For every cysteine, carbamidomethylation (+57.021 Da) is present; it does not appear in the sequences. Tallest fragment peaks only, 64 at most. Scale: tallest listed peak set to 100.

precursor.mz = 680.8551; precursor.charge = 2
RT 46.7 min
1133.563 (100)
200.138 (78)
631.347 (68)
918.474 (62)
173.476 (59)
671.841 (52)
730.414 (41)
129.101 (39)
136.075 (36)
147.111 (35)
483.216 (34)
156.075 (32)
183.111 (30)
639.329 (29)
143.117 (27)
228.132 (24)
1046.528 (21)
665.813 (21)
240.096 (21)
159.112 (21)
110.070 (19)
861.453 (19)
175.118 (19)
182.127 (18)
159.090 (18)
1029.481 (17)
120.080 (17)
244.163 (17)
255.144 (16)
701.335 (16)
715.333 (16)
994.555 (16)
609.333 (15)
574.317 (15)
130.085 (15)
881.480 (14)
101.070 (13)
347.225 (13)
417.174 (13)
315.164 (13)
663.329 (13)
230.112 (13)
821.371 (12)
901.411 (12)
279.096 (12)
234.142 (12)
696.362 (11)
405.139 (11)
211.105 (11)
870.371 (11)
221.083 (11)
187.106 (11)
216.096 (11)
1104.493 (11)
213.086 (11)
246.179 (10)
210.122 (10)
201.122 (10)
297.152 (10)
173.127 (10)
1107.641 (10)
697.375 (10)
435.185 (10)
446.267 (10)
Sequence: QVSQGMVGQLASR - 99%
Mods: none | Molecular formula: C55H97N19O19S | Calculated mass: 1359.6929 Da | Matched intensity: 44% | Backbone bonds with an ion: 8 of 12 | Taxon: Labeo rohita | Measured neutral mass: 1359.696 Da | Order not fixed by the main ion series: Q1-V2, G8-Q9, L10-S12
Labelled peaks: a1 at 101.070, internal VS-CO at 159.112, y1 at 175.118, internal VS at 187.106, a2 at 200.138, b2-H2O at 210.122, b2-NH3 at 211.105, internal SQ at 216.096, b2 at 228.132, b3-H2O at 297.152, b3 at 315.164, y4 at 446.267, b5-NH3 at 483.216, y6 at 631.347, precursor-H2O++ at 671.841, y7 at 730.414, y8 at 861.453, y9 at 918.474, y10 at 1046.528, y11 at 1133.563

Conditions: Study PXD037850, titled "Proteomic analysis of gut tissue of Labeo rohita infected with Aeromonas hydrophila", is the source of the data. Material from Labeo rohita was analysed. For digestion, trypsin was used. Spectra were acquired by HCD fragmentation; the instrument was Orbitrap Fusion.